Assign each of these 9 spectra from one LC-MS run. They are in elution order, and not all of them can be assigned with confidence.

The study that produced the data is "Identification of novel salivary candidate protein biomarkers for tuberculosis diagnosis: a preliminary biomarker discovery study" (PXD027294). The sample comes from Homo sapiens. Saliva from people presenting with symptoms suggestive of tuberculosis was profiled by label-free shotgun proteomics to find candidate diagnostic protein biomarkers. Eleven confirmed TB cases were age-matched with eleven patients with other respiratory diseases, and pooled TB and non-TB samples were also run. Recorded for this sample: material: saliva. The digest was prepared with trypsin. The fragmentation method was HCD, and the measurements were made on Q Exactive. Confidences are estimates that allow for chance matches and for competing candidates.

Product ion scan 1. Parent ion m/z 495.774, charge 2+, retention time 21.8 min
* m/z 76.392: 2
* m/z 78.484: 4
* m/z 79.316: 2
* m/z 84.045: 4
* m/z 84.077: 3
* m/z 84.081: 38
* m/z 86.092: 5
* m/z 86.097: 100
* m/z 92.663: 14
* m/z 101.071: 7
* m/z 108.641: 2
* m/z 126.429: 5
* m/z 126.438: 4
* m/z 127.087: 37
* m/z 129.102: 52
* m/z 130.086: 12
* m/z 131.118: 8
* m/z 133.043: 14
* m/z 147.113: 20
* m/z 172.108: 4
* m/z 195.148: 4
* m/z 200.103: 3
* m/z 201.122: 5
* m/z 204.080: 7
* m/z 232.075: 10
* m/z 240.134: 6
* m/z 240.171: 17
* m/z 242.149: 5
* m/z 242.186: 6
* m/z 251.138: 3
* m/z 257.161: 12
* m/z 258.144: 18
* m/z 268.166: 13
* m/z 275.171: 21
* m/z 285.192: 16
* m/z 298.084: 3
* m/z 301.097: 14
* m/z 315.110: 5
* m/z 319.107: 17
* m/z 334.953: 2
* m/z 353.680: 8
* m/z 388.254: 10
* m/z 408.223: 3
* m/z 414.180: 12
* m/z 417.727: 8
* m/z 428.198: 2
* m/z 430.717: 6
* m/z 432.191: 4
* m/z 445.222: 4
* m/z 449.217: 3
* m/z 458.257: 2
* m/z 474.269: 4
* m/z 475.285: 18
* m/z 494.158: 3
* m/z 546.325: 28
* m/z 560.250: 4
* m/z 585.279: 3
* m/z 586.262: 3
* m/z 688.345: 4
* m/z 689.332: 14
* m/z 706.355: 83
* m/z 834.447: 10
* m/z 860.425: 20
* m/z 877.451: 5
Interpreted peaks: immonium L/I 86.097 | y6 706.355 | y1-H2O 129.102 | immonium K-NH3 84.081 | y5 546.325 | y2 275.171 | y7-NH3 860.425 | y1 147.113 | y4 475.285 | y2-NH3 258.144 | internal-C[Carbamidomethyl]AS 319.107 | b2 285.192 | immonium C(cam) 133.043 | y6-NH3 689.332 | internal-C[Carbamidomethyl]AS-H2O 301.097 | b2-NH3 268.166 | y2-H2O 257.161 | y1-NH3 130.086 | internal-C[Carbamidomethyl]A 232.075 | y3 388.254 | y6++ 353.680 | internal-C[Carbamidomethyl]A-CO 204.080 | immonium Q 101.071 | y7-NH3++ 430.717 | internal-LQ 242.149 | internal-SL 201.122 | y7 877.451 | immonium Q-NH3 84.045 | b3 445.222 | y6-H2O 688.345 | internal-C[Carbamidomethyl]ASL 432.191 | b5-NH3 586.262 | b5-H2O 585.279 | y4-NH3 458.257 | b3-NH3 428.198
Peptide call: LK[Carbamyl]C[Carbamidomethyl]ASLQK
Reliability: 0.60
Not ruled out: [Carbamyl]-LKC[Carbamidomethyl]ASLQK (0.25)
Protein's organism: Homo sapiens

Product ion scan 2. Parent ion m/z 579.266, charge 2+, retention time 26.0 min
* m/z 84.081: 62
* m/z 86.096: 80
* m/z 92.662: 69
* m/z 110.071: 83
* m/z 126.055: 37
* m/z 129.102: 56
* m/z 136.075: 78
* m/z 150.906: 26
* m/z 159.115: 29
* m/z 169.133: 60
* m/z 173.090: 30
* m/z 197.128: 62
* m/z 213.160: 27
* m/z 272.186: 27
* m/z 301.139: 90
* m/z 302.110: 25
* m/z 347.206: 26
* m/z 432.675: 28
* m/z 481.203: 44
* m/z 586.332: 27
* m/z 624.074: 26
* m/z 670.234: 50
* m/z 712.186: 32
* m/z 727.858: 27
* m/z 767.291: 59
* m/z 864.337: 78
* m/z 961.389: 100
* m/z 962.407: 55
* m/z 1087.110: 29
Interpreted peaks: y8 961.389 | immonium H 110.071 | y7 864.337 | b2 197.128 | a2 169.133 | y6 767.291 | y5 670.234 | y8++ 481.203 | y7++ 432.675
Peptide call: VPPPPPC[Carbamidomethyl]C[Carbamidomethyl]HP
Reliability: 0.85
Not ruled out: something unlisted (0.15)
Calculated monoisotopic mass: 1156.5158 Da; Cleavage: one end was not made by the enzyme

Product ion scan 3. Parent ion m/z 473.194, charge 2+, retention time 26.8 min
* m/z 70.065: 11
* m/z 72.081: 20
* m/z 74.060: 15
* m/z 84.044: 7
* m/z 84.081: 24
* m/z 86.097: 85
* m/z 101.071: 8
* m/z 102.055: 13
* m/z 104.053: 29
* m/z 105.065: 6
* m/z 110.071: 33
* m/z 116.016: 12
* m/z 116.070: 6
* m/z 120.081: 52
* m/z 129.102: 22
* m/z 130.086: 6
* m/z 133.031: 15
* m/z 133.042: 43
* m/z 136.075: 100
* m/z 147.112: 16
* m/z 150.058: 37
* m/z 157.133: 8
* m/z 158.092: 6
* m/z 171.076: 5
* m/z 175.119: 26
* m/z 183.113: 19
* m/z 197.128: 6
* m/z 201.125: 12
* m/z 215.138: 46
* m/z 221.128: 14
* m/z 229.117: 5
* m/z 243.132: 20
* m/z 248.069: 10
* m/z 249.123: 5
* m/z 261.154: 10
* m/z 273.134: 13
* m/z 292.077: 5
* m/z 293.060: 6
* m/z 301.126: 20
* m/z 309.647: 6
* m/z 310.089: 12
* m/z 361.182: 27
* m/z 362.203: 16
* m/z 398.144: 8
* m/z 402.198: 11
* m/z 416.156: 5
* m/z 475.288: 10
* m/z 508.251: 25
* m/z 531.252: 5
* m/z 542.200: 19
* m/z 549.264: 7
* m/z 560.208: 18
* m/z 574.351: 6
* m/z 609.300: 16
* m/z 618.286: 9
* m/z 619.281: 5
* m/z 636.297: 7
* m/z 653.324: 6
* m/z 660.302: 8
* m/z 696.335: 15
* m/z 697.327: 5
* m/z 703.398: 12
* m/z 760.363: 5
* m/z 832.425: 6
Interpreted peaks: immonium F 120.081 | immonium C(cam) 133.042 | y1 150.058 | immonium M 104.053 | immonium K-NH3 84.081 | immonium T 74.060 | y2 310.089 | b4 402.198 | b6-H2O 618.286 | b5 549.264 | b6 636.297 | b6-H2O++ 309.647 | y2-H2O 292.077 | b5-H2O 531.252
Peptide call: KGDTFSC[Carbamidomethyl]M
Reliability: 0.80
Not ruled out: something unlisted (0.20)

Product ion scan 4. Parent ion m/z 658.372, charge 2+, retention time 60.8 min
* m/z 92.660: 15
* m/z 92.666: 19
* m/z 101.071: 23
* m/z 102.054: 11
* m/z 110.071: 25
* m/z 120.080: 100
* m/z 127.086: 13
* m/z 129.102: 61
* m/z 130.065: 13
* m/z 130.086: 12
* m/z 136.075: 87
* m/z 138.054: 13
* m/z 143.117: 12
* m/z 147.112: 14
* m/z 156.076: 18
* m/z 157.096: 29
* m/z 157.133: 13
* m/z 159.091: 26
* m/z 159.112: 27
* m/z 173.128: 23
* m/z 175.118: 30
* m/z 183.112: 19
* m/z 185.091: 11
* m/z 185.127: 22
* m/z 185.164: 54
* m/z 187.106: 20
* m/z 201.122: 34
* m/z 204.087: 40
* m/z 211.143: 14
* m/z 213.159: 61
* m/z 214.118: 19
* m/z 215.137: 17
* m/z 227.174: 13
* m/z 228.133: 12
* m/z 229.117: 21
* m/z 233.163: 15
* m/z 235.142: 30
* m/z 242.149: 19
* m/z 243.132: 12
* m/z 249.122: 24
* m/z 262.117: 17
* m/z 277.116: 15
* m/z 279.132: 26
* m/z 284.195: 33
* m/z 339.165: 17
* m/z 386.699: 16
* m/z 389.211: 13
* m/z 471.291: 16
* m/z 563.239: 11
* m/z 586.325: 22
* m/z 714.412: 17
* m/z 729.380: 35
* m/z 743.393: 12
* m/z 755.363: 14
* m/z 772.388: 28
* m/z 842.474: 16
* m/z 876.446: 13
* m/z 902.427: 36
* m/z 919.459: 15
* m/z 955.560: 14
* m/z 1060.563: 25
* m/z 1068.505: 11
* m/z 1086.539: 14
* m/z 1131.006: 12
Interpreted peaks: immonium F 120.080 | b2 213.159 | a2 185.164 | y7-NH3 902.427 | b3 284.195 | y1 175.118 | y6 772.388 | y6++ 386.699 | y7 919.459 | y6-NH3 755.363 | y9-NH3 1086.539 | y3 389.211
Peptide call: IVALFPK[Carbamyl]DVDR
Reliability: 0.90
Calculated monoisotopic mass: 1314.7296 Da; Protein's organism: Homo sapiens

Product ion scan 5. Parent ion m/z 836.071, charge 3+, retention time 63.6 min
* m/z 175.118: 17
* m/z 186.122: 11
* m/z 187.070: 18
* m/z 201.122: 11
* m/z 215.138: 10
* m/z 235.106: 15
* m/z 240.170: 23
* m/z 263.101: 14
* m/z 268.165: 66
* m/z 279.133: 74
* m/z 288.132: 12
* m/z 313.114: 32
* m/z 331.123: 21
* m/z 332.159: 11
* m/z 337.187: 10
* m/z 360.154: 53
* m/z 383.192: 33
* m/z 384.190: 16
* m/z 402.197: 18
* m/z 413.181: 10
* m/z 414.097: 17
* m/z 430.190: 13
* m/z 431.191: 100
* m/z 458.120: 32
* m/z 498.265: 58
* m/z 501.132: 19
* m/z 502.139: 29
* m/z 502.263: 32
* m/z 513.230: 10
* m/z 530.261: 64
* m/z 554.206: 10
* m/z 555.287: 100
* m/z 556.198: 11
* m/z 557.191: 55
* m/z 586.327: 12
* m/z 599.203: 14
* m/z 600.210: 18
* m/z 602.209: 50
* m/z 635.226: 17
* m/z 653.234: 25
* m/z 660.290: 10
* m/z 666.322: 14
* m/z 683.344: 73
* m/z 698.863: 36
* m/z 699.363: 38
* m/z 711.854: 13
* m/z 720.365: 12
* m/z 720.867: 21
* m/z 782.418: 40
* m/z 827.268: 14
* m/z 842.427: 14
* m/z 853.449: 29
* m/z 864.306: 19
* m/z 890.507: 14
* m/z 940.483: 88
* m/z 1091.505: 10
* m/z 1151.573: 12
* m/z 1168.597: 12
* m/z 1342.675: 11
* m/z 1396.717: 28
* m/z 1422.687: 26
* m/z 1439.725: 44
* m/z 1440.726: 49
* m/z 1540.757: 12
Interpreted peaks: nothing assigned
Peptide call: unidentified

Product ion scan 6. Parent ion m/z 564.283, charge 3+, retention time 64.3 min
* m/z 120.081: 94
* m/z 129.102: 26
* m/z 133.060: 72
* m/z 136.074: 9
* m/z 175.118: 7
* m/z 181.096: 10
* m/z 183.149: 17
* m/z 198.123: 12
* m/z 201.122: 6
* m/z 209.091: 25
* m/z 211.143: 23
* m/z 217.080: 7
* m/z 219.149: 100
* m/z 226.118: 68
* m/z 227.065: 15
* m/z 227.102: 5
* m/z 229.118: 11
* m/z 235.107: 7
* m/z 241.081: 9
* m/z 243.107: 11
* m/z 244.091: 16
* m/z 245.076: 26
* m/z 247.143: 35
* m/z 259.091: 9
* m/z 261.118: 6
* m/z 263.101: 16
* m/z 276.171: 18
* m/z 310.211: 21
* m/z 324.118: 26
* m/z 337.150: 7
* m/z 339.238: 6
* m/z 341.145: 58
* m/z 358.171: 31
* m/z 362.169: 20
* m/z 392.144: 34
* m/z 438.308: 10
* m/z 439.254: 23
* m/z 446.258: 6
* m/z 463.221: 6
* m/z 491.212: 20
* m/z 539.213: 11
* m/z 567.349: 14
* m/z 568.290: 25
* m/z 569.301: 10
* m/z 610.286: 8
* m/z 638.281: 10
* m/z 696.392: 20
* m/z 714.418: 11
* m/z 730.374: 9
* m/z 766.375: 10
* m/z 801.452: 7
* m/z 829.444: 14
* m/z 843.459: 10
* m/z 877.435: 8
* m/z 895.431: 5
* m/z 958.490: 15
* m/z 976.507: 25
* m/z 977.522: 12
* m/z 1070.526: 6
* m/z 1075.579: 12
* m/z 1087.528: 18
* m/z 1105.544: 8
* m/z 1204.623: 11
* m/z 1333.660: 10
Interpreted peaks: a2 219.149 | immonium F 120.081 | y1 133.060 | internal-PQ 226.118 | y3-NH3 341.145 | b2 247.143 | internal-FDE 392.144 | y3 358.171 | internal-DE 245.076 | internal-EP-H2O 209.091 | b8 976.507 | internal-PL 211.143 | internal-PLVE 439.254 | internal-PLV 310.211 | b3 362.169 | b4 491.212 | internal-FK 276.171 | internal-PL-CO 183.149 | y2-NH3 244.091 | internal-FD 263.101 | internal-DE-H2O 227.065 | internal-PQ-CO 198.123 | b9 1075.579 | b10 1204.623 | internal-VE 229.118 | internal-FDEF 539.213 | y2-H2O 243.107 | b6 766.375 | b11 1333.660 | internal-KPLV 438.308 | b5 638.281 | internal-EE 259.091 | internal-EE-H2O 241.081 | a5 610.286 | internal-FD-CO 235.107 | internal-DE-CO 217.080 | internal-KPL 339.238 | a4 463.221 | internal-VE-CO 201.122 | y2 261.118 | internal-EP 227.102
Peptide call: VFDEFKPLVEEPQN
Reliability: 0.99
Calculated monoisotopic mass: 1689.8250 Da; Protein's organism: Homo sapiens; Cleavage: one end was not made by the enzyme

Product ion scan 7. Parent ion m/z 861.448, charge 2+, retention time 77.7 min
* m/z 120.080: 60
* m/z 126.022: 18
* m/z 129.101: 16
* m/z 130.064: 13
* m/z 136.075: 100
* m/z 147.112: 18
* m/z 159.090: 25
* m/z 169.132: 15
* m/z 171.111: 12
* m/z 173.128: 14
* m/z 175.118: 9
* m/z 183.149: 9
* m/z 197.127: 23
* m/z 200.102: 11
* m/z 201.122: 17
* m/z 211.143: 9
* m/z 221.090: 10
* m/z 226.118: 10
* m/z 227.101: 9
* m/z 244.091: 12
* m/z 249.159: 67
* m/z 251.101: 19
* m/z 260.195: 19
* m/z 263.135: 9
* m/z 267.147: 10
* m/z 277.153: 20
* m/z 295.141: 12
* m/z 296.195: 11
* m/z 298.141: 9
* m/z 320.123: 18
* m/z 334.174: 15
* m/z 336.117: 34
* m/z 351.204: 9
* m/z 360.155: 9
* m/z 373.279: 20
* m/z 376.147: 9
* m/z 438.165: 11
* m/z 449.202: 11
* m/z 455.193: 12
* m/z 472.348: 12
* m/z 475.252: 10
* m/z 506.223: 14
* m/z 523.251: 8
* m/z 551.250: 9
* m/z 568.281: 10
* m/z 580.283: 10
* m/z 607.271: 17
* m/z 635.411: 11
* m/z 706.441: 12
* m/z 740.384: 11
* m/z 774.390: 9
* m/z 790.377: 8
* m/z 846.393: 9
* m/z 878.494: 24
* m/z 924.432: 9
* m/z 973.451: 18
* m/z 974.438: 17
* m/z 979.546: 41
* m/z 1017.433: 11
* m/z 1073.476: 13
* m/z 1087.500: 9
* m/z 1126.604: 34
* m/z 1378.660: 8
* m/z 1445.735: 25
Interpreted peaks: immonium Y 136.075 | a2 249.159 | immonium F 120.080 | y9 979.546 | y10 1126.604 | internal-YGD 336.117 | y13 1445.735 | y8 878.494 | b2 277.153 | y3 373.279 | y2 260.195 | y1 147.112 | internal-GDF 320.123 | y1-H2O 129.101 | b3 334.174 | y4 472.348 | internal-FF 295.141 | internal-GDA 244.091 | y6 706.441 | b4 449.202 | y5 635.411 | internal-FF-CO 267.147 | internal-YG 221.090 | internal-YV 263.135
Peptide call: LYGDFFTGDAYVILK
Reliability: 0.90
Calculated monoisotopic mass: 1720.8712 Da; Cleavage: one end was not made by the enzyme

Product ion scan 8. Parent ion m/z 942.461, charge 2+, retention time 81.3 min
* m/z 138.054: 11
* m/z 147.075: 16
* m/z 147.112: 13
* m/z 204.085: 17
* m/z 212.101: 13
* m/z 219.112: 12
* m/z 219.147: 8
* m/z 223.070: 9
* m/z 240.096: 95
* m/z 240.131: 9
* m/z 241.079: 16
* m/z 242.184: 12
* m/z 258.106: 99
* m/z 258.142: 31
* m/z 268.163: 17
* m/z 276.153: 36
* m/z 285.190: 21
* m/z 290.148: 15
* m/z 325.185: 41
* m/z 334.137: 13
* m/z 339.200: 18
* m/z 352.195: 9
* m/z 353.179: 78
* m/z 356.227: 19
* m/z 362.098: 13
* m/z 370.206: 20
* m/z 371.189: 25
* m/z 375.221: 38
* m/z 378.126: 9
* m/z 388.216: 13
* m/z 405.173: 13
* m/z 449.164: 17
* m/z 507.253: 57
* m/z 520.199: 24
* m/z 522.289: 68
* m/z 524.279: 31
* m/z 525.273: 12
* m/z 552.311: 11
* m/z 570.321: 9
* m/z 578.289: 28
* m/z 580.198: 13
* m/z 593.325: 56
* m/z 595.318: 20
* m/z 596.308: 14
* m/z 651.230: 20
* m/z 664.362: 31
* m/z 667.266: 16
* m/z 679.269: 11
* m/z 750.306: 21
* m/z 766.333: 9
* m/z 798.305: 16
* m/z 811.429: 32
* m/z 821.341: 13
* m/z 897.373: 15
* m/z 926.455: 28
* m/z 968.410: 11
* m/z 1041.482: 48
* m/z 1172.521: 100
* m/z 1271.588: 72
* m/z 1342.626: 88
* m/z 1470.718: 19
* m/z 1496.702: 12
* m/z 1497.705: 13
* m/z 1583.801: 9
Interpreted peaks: y10 1172.521 | b2 258.106 | b2-H2O 240.096 | y12 1342.626 | b3-H2O 353.179 | y11 1271.588 | y4 522.289 | y5 593.325 | y9 1041.482 | y3 375.221 | y2 276.153 | y7 811.429 | y6 664.362 | y2-H2O 258.142 | b4-H2O 524.279 | y8 926.455 | b3 371.189 | internal-LK[Carbamyl] 285.190 | b5-H2O 595.318 | internal-LK[Carbamyl]A 356.227 | internal-DDFA 449.164 | b2-NH3 241.079 | internal-FAA 290.148 | internal-DFAA 405.173 | y13-NH3 13C 1497.705 | internal-MDD 362.098 | y1 147.112 | internal-DFA 334.137 | y13-NH3 1496.702 | internal-FA 219.112 | internal-DDF 378.126
Peptide call: EQLK[Carbamyl]AVMDDFAAFVEK
Reliability: 0.90
Calculated monoisotopic mass: 1882.9135 Da; Protein's organism: Homo sapiens

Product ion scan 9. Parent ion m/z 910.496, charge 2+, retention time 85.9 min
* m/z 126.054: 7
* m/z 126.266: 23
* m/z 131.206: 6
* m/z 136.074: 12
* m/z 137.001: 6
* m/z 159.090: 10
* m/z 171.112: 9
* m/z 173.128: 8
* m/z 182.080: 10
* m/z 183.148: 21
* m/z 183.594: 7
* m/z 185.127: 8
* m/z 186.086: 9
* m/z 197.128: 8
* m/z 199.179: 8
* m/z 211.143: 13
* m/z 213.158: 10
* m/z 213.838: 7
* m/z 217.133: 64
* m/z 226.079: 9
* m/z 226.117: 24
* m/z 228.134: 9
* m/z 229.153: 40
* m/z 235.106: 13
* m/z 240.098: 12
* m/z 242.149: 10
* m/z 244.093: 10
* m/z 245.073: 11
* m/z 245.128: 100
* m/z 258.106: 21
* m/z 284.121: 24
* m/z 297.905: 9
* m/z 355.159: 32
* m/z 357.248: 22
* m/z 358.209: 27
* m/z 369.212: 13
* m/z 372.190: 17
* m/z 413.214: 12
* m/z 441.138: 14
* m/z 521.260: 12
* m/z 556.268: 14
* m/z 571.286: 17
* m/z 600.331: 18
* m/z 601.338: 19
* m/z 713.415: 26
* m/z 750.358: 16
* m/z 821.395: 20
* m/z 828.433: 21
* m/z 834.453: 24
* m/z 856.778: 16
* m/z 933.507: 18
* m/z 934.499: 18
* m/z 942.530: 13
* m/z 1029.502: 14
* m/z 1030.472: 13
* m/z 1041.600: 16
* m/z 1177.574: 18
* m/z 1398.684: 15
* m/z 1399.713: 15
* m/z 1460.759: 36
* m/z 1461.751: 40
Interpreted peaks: b14 13C 1461.751 | b14 1460.759 | y3 358.209 | y9 1041.600 | y8 942.530 | immonium Y 136.074 | b3 228.134 | b2 171.112
Peptide call: LGGDLGTYVINKQTPNK with an M+2 precursor
Reliability: 0.55
Not ruled out: PFIYQEVIDLGGEPIK with an M+2 precursor (0.15); something unlisted (0.30)